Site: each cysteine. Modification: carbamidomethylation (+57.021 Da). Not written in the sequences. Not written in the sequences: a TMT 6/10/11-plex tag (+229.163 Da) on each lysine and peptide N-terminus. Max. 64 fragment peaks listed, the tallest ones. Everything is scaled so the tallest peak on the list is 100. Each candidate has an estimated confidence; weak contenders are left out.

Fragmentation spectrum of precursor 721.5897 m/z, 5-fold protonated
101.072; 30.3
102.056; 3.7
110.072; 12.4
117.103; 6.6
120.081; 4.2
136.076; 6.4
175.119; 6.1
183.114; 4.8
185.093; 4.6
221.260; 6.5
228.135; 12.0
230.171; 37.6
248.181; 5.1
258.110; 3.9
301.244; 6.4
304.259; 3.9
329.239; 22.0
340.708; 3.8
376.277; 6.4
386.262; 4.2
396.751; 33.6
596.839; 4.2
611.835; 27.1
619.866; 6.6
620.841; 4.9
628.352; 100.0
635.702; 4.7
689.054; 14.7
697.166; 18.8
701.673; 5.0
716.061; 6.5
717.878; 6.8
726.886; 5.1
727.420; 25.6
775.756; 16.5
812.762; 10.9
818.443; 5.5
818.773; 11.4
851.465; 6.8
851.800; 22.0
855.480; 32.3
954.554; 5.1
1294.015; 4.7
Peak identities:
imm Q 101.072
imm E 102.056
imm H 110.072
imm Y 136.076
y1 175.119
internal PS 185.093
internal VQ 228.135
tag ion 230.171
internal QE 258.110
a1 301.244
b1 329.239
y4(2+) 396.751
y8-H3PO4(2+) 611.835
b4 628.352
y10-H3PO4(2+) 717.878
b5 727.420
b6 855.480
b7 954.554
Putative peptide: VPSDVQVVQYQELKPDHSHS(+79.97)PYKR (70%); VPSDVQVVQYQELKPDHS(+79.97)HSPYKR (15%); VPSDVQVVQY(+79.97)QELKPDHSHSPYKR (10%)
Neutral mass: 3602.912 Da

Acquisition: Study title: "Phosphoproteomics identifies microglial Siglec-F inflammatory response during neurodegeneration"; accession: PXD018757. The biological material was derived from Mus musculus. Experimental condition: method: TMT labelled, phosphopeptide enrichment, LC-MS/MS. Protease: trypsin. Precursors were fragmented using HCD.